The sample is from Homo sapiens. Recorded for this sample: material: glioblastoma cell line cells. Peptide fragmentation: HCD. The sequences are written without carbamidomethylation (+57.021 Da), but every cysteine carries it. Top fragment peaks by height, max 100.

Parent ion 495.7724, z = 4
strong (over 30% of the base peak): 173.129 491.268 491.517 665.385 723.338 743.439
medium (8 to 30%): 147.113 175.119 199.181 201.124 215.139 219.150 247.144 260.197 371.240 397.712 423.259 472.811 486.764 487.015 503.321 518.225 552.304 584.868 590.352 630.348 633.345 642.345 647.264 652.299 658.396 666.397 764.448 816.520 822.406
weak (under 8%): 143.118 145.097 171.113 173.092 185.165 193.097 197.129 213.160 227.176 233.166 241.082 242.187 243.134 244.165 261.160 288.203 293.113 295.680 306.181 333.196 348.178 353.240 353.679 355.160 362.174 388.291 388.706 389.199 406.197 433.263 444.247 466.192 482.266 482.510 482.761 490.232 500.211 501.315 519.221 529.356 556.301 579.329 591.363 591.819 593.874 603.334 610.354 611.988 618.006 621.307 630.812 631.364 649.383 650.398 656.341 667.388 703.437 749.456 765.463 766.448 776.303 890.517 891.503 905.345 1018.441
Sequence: EDKYEEEIKLLSDKLK (confidence 99%)
Modifications: none | Elemental formula: C88H146N20O31 | Monoisotopic mass: 1979.0463 Da | Precursor error: +7.2 ppm | Bonds covered: 12 of 15 | Taxon: Homo sapiens | Measured neutral mass: 1979.060 Da | Residues the ladder does not order: E1-D2, K3-E5
Fragment ions: [(147.113, "y1 +K"), (260.197, "y2 +L"), (388.291, "y3 +K"), (503.321, "y4 +D"), (590.352, "y5 +S"), (295.680, "y5++"), (703.437, "y6 +L"), (816.520, "y7 +L"), (472.811, "y8++ +K"), (529.356, "y9++ +I"), (353.240, "y9+++"), (593.874, "y10++ +E"), (658.396, "y11++ +E"), (579.329, "y14+++ +KYE"), (611.988, "b15+++"), (242.187, "y2-H2O"), (584.868, "y10-H2O++"), (355.160, "b3-H2O"), (518.225, "b4-H2O"), (647.264, "b5-H2O"), (905.345, "b7-H2O"), (1018.441, "b8-H2O"), (491.268, "parent-H2O++++"), (491.517, "parent-NH3++++"), (444.247, "internal LSDK")]